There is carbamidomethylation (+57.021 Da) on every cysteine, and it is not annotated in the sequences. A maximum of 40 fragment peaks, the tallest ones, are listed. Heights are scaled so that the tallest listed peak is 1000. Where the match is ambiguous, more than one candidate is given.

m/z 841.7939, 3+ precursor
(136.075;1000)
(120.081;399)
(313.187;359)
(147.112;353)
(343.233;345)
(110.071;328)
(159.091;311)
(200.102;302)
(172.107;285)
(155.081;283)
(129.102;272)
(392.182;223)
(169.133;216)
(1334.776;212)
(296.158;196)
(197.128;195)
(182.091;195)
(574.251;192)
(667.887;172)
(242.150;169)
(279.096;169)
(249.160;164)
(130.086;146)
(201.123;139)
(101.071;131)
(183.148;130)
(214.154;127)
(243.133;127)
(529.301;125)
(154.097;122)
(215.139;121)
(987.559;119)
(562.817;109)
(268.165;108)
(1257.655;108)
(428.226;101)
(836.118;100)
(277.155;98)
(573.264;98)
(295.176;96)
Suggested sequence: QALYDVLESGLPLHTLDITTPVK
Estimated probability: 90%
Modified residues: none | Formula: C115H187N27O36 | Monoisotopic mass: 2522.3632 Da | Error: -1.3 ppm | Neutral mass: 2522.360 Da
Peak annotations:
a1	101.07
imm H	110.07
y1-H2O	129.10
y1-NH3	130.09
imm Y	136.08
y1	147.11
internal PV-CO	169.13
a2	172.11
b2-H2O	182.09
internal PV	197.13
b2	200.10
internal TL	215.14
internal LE	243.13
internal LY-CO	249.16
internal GLP	268.17
internal LY	277.16
internal YD	279.10
b3-H2O	295.18
b3-NH3	296.16
b3	313.19
y3	343.23
internal LYD	392.18
y10^2+	562.82
b5-H2O	573.26
b5-NH3	574.25
y12^2+	667.89
p-NH3^3+	836.12
y9	987.56
y12	1334.78

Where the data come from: Peptides were generated by digestion with trypsin. Instrument and fragmentation method: Q Exactive, HCD.